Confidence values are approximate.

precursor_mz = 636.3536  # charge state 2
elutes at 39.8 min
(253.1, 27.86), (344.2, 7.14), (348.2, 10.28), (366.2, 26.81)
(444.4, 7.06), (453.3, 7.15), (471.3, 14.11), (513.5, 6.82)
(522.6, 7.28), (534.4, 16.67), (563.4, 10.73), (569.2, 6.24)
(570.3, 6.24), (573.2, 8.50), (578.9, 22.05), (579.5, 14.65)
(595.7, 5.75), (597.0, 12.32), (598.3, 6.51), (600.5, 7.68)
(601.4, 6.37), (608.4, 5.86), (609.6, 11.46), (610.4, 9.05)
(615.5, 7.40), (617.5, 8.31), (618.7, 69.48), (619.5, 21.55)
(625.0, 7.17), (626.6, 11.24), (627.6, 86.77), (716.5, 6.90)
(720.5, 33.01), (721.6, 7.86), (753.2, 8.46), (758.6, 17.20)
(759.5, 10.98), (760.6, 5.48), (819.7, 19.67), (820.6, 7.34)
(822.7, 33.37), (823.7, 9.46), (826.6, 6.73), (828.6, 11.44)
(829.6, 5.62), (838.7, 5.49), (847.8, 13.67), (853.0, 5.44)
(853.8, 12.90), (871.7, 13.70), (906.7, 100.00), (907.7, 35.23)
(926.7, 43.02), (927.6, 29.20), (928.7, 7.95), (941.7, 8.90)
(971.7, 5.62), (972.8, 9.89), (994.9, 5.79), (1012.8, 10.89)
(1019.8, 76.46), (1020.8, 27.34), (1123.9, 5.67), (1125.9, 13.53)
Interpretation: DHLSVFEIAIK, near certain
Mods: none
Molecular formula: C59H94N14O17
Calculated mass: 1270.6921 Da
Matched intensity: 49%
Bond coverage: 8 of 10
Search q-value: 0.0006
Observed mass: 1270.693 Da
Stretches of unproven order: D1-H2, F6-E7
Fragment ions:
906.7 y8
627.6 precursor-H2O 2+
1019.8 y9
907.7 y8 iso1
720.5 y6
253.1 b2
1020.8 y9 iso1
366.2 b3
819.7 y7
534.4 b5-H2O
1125.9 b10
828.6 b7
1012.8 b9
348.2 b3-H2O
941.7 b8
721.6 y6 iso1
820.6 y7 iso1
453.3 b4
444.4 y4
829.6 b7 iso1

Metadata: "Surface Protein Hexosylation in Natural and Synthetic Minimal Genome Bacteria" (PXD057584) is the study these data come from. The study covers Mycoplasmoides genitalium G37 and Mycoplasma mycoides subsp. capri str. GM12. Sample details: strain: JCVI-Syn3A; material: membrane-enriched cell fraction; genotype: synthetic minimal genome; medium: SP4 medium with 3 mg/mL maltose; time: stationary phase; extract: trypsin/Lys-C digest, C18 cleanup. For digestion, trypsin was used. The spectra were recorded on LTQ Orbitrap Velos Pro. The fragment scans are low resolution (about ±0.5 m/z).